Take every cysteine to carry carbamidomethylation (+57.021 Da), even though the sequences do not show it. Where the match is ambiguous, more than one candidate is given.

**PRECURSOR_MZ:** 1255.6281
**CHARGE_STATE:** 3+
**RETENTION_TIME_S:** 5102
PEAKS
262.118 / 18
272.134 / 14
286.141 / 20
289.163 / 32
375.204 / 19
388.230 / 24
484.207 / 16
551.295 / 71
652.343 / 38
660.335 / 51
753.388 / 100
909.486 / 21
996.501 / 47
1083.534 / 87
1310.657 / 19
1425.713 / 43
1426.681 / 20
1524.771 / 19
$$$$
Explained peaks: no assignments
Suggested sequence: no peptide assigned
Precursor neutral mass: 3763.862 Da

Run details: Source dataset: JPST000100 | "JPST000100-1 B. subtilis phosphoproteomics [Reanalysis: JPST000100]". The sample originates from Bacillus subtilis. Recorded for this sample: extract: phosphopeptide enrichment. For digestion, trypsin was used. Measured on TripleTOF 5600.